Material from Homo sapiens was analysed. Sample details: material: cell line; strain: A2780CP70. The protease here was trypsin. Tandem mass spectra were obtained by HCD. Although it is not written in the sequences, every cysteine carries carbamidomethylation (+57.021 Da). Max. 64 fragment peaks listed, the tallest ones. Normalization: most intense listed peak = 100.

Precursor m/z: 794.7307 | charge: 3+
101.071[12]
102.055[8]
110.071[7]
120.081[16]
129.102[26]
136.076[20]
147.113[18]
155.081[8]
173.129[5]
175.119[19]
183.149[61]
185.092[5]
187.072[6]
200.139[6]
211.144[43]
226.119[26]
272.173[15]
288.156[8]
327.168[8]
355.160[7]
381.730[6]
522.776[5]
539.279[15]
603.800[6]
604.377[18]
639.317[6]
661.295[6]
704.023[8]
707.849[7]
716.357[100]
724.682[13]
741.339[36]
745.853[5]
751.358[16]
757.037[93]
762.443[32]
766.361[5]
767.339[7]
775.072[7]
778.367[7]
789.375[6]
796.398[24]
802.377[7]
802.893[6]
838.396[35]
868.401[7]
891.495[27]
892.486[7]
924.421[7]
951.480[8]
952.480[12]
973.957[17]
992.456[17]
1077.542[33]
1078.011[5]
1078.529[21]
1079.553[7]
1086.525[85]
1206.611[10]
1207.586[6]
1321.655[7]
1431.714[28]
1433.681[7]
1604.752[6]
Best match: LPPQTLEGDPGAEGEEGTTTVRK [confident]
PTMs: none; Monoisotopic mass: 2381.1710 Da; Cleavages seen: 12 of 22; Protein match: 7SK snRNA methylphosphate capping enzyme (MEPCE, Q7L2J0); Stretches of unproven order: P3-Q4, T5-E7, G8-D9, P10-G11, G14-E15, G17-T18, T19-R22
Ions assigned:
- 147.11: y1
- 604.38: y5
- 762.44: y7
- 381.73: y7++
- 891.50: y8
- 1077.54: y10
- 539.28: y10++
- 1206.61: y11
- 603.80: y11++
- 639.32: y12++
- 1431.71: y14
- 716.36: y14++
- 802.38: y16++
- 973.96: y19++
- 1086.53: y21++
- 724.68: y21+++
- 757.04: y22+++
- 211.14: b2
- 951.48: b9
- 129.10: y1-H2O
- 707.85: y14-NH3++
- 1078.01: y21-NH3++
- 183.15: a2
- 155.08: internal-PG
- 187.07: internal-EG
- 226.12: internal-PQ
- 327.17: internal-PQT
- 355.16: internal-PGAE
- 101.07: imm(Q)
- 102.06: imm(E)